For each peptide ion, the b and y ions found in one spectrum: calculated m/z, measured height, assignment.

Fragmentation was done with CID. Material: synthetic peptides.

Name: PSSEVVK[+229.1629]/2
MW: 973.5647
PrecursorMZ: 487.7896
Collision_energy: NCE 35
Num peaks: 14
185.0921 6 b2
272.1241 3 b3
352.2312 1 y4^2+
376.2757 50 y1
395.7472 3 y5^2+
401.1667 27 b4
439.2632 13 y6^2+
475.3441 100 y2
500.2351 25 b5
574.4125 29 y3
599.3035 19 b6
703.4551 8 y4
790.4872 20 y5
877.5192 6 y6

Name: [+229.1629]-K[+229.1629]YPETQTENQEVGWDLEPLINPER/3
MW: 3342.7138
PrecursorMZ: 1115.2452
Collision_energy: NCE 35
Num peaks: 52
401.2143 5 y3
488.7970 4 b4^2+
515.2573 15 y4
539.3209 2 b5^2+
587.4281 5 b1
603.3502 3 b6^2+
628.3413 4 y5
653.8740 3 b7^2+
718.3953 7 b8^2+
741.4254 1 y6
750.4915 7 b2
775.4167 14 b9^2+
838.4781 59 y7
839.4460 41 b10^2+
847.5442 1 b3
897.9547 2 y15^2+
903.9673 65 b11^2+
953.5015 47 b12^2+
954.9761 2 y16^2+
967.5208 13 y8
976.5868 6 b4
982.0123 16 b13^2+
1019.4974 1 y17^2+
1070.0212 4 y18^2+
1075.0519 36 b14^2+
1077.6345 6 b5
1080.6047 29 y9
1132.5654 16 b15^2+
1134.0505 4 y19^2+
1184.5745 1 y20^2+
1189.1074 21 b16^2+
1195.6317 20 y10
1205.6930 5 b6
1253.6288 100 b17^2+
1297.6221 3 y22^2+
1302.1552 5 b18^2+
1306.7407 2 b7
1358.6971 13 b19^2+
1379.1538 2 y23^2+
1381.7111 14 y11
1415.2391 15 b20^2+
1435.7833 8 b8
1438.7325 43 y12
1472.2606 34 b21^2+
1537.8009 12 y13
1549.8263 61 b9
1585.3083 11 b23^2+
1666.8435 7 y14
1677.8848 3 b10
1806.9274 2 b11
1905.9958 2 b12
1908.9451 2 y16

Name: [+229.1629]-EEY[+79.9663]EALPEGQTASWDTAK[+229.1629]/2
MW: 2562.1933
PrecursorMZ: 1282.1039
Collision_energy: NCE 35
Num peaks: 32
376.2757 8 y1
447.3128 3 y2
488.2554 5 b2
548.3605 17 y3
618.8247 2 y9^2+
663.3875 6 y4
711.8568 2 y11^2+
731.2850 5 b3
760.3831 1 y12^2+
849.4668 6 y5
852.4437 4 y14^2+
860.3276 16 b4
916.9650 3 y15^2+
931.3647 43 b5
936.4988 13 y6
1007.5359 9 y7
1038.4799 3 y16^2+
1044.4489 100 b6
1108.5836 11 y8
1141.5016 3 b7
1236.6422 19 y9
1270.5442 3 b8
1293.6637 10 y10
1327.5657 1 b9
1422.7063 2 y11
1455.6243 4 b10
1519.7590 79 y12
1556.6719 1 b11
1627.7090 2 b12
1632.8430 7 y13
1703.8801 5 y14
1832.9227 2 y15

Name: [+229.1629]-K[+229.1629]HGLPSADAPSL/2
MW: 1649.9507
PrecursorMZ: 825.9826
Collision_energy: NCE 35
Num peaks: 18
316.1867 3 y3
387.2238 2 y4
539.8423 2 b6^2+
575.3608 4 b7^2+
587.4281 5 b1
632.8743 100 b8^2+
668.3929 46 b9^2+
716.9193 5 b10^2+
724.4870 4 b2
757.3727 10 y8
760.4353 6 b11^2+
781.5085 3 b3
894.5925 18 b4
927.4782 1 y10
1064.5371 2 y11
1149.7145 1 b7
1264.7413 8 b8
1335.7786 7 b9

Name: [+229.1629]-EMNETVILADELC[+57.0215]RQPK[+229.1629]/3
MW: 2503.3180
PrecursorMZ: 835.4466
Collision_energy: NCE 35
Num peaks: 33
301.1972 8 y3^2+
359.2128 24 b1
376.2757 45 y1
459.2631 11 y5^2+
473.3285 100 y2
490.2533 29 b2
515.8051 24 y6^2+
601.3871 13 y3
604.2962 18 b3
637.8398 11 y8^2+
729.9005 21 y10^2+
733.3388 37 b4
757.4882 16 y4
786.4425 55 y11^2+
886.5005 37 y13^2+
917.5189 24 y5
933.4549 58 b6
951.0219 24 y14^2+
952.4764 42 b14^2+
1008.0433 45 y15^2+
1016.5057 71 b15^2+
1030.6029 13 y6
1046.5389 47 b7
1065.0321 18 b16^2+
1073.5635 58 y16^2+
1159.6230 32 b8
1230.6602 16 b9
1274.6725 8 y8
1345.6871 58 b10
1458.7936 11 y10
1474.7297 5 b11
1571.8777 3 y11
1587.8137 3 b12

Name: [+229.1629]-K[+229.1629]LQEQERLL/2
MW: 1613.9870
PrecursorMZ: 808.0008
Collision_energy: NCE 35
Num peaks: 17
401.2871 18 y3
479.3103 6 b4^2+
530.3297 5 y4
543.3396 10 b5^2+
587.4281 28 b1
607.8609 26 b6^2+
658.3882 31 y5
685.9114 100 b7^2+
700.5121 9 b2
742.4535 57 b8^2+
787.4308 14 y6
828.5707 13 b3
915.4894 10 y7
957.6133 37 b4
1028.5735 30 y8
1085.6719 9 b5
1214.7145 25 b6

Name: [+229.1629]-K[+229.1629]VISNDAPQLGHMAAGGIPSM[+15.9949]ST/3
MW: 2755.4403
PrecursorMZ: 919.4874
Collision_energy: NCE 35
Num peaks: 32
538.2177 17 y5
558.3448 7 b6^2+
587.4281 1 b1
593.8635 6 b7^2+
651.3018 1 y6
686.4965 1 b2
706.4191 3 b9^2+
708.3232 3 y7
762.9611 5 b10^2+
765.3447 2 y8
785.8713 2 y16^2+
791.4719 2 b11^2+
799.5806 2 b3
821.3898 1 y17^2+
836.3818 4 y9
860.0013 6 b12^2+
886.6126 8 b4
907.4189 2 y10
925.5215 3 b13^2+
961.0401 4 b14^2+
996.5587 9 b15^2+
1000.6555 1 b5
1025.0695 4 b16^2+
1035.9828 1 y21^2+
1053.5802 13 b17^2+
1110.1222 100 b18^2+
1115.6825 4 b6
1186.7196 3 b7
1202.1646 1 b20^2+
1232.5398 2 y13
1275.6823 1 b21^2+
1570.7352 1 y16

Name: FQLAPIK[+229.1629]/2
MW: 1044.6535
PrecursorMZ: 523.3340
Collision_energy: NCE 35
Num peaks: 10
276.1343 18 b2
376.2757 10 y1
385.7705 1 y5^2+
389.2183 17 b3
460.2554 57 b4
489.3598 2 y2
586.4125 100 y3
657.4497 19 y4
670.3923 3 b6
770.5338 21 y5

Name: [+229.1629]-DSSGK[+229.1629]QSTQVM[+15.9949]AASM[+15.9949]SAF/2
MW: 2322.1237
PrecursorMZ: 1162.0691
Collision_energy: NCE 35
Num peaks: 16
345.1971 14 b1
689.3724 29 b9^2+
738.9066 43 b10^2+
812.4243 43 b11^2+
847.9428 57 b12^2+
883.4614 100 b13^2+
926.9774 71 b14^2+
933.5406 14 b5
1000.4951 29 b15^2+
1044.0111 43 b16^2+
1061.5991 29 b6
1079.5297 86 b17^2+
1249.6788 14 b8
1377.7374 29 b9
1476.8058 57 b10
1978.9412 14 y17

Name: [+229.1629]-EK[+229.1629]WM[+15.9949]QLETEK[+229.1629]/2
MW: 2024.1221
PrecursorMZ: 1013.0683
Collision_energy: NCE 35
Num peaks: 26
359.2128 12 b1
376.2757 63 y1
488.7793 1 y6^2+
505.3183 25 y2
562.2969 1 y7^2+
589.3256 7 b5^2+
606.3660 88 y3
655.3366 3 y8^2+
710.3890 3 b7^2+
716.4707 37 b2
735.4086 31 y4
760.9128 4 b8^2+
825.4341 13 b9^2+
833.9656 70 y9^2+
848.4927 24 y5
902.5500 100 b3
976.5513 21 y6
1049.5854 7 b4
1123.5867 12 y7
1177.6440 9 b5
1290.7280 16 b6
1309.6660 18 y8
1419.7706 39 b7
1520.8184 4 b8
1649.8610 24 b9
1666.9238 6 y9

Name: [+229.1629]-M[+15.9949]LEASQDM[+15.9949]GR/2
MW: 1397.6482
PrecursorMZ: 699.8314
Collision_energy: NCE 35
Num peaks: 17
232.1404 2 y2
377.2056 12 b1
379.1758 88 y3
490.2897 7 b2
494.2028 4 y4
619.3323 31 b3
622.2614 12 y5
690.3694 33 b4
709.2933 5 y6
777.4014 5 b5
780.3305 28 y7
905.4600 9 b6
909.3730 9 y8
1020.4869 100 b7
1022.4572 14 y9
1167.5223 3 b8
1224.5438 3 b9

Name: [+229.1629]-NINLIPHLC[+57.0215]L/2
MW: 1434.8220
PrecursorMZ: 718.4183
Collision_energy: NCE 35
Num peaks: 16
292.1326 1 y2
344.2131 1 b1
405.2166 3 y3
457.2972 2 b2
516.3136 30 b7^2+
542.2755 2 y4
571.3401 3 b3
572.8557 22 b8^2+
639.3283 73 y5
652.8710 26 b9^2+
684.4242 13 b4
752.4124 2 y6
797.5082 100 b5
894.5610 1 b6
1031.6199 7 b7
1144.7040 2 b8